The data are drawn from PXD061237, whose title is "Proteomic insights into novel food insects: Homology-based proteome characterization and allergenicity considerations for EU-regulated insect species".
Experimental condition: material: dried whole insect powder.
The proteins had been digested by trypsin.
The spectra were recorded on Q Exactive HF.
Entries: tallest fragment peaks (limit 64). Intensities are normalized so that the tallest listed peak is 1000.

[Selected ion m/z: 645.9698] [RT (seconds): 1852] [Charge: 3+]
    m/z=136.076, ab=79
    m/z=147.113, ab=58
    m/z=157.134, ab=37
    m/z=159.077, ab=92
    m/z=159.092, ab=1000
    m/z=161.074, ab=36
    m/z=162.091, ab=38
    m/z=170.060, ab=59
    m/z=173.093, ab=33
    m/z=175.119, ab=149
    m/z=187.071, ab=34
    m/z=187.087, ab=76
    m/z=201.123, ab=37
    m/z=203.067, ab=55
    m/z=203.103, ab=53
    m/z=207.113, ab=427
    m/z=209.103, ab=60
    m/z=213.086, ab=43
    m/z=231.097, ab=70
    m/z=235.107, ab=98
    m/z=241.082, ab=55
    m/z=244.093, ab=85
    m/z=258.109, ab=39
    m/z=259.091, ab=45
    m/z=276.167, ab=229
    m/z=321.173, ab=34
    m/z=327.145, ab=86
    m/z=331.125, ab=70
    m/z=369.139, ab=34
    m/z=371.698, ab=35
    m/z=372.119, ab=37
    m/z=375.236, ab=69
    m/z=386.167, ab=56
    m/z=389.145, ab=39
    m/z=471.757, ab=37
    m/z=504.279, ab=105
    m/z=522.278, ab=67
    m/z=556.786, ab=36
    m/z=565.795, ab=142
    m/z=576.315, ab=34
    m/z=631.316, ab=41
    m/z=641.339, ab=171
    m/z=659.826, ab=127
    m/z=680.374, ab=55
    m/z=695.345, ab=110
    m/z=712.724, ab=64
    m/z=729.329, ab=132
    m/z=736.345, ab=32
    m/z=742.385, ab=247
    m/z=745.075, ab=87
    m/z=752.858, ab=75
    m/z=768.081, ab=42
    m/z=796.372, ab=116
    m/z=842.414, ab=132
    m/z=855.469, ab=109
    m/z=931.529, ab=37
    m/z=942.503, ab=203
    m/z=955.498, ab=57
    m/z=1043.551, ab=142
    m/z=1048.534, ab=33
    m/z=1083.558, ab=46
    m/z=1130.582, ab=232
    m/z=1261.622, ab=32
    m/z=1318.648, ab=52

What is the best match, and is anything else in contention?
GTWSDAGM(ox)ATLTSHDITR
Est. probability: 0.90
Alternative assignments: GTWSDAGM(ox)ATLSTHDITR (0.05)

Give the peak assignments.
b2 (159.077), Imm-W (159.092), internal AT (173.093), y1 (175.119), internal DA (187.071), internal SD (203.067), internal DAG (244.093), y2 (276.167), y5++ (321.173), b3-H2O (327.145), internal SDAG (331.125), internal WSD (389.145), y8++ (471.757), y4 (504.279), y9++ (522.278), y11++ (631.316), y5 (641.339), y12++ (659.826), y13++ (695.345), y14++ (752.858), y15++ (796.372), y8 (942.503), y9 (1043.551), y11 (1261.622), y12 (1318.648)

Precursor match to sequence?
Against the calculated m/z of 645.9670, the error is +4.3 ppm.

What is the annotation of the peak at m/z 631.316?
m/z: 631.316 | Ion: y11++ | Description: the last 11 residues (MATLTSHDITR), charge 2+